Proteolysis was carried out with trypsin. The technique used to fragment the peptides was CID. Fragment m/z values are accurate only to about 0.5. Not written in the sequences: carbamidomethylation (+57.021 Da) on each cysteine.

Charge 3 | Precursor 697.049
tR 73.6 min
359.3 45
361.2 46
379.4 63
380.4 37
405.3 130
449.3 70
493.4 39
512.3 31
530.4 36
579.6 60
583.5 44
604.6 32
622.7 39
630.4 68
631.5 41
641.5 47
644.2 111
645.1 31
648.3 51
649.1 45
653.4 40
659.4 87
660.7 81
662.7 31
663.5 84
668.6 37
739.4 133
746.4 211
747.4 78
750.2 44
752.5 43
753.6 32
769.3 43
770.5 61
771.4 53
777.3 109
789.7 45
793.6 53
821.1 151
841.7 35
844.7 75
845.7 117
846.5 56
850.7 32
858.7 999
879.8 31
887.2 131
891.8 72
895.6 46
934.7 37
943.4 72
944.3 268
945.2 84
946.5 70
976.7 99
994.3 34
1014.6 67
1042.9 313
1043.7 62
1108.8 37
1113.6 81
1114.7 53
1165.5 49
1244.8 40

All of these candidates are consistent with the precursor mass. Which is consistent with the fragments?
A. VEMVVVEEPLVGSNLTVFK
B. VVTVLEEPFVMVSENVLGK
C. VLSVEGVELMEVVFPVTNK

It is B, VVTVLEEPFVMVSENVLGK. The counts of b and y ions that match are 1 for A, 15 for B and 3 for C.

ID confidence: high, 99%
Fragment annotation: y5 at 530.4 | y6 +E at 659.4 | y7 +S at 746.4 | y8 +V at 845.7 | y9 +M at 976.7 | y12++ +PFV at 660.7 | y16++ at 895.6 | b6 at 641.5 | b7 +E at 770.5 | b9 +PF at 1014.6 | b10 +V at 1113.6 | b11 +M at 1244.8 | b16++ at 887.2 | b7-H2O at 752.5 | b12-H2O++ at 663.5 | y7 isotope at 747.4 | y8 isotope at 846.5 | b10 isotope at 1114.7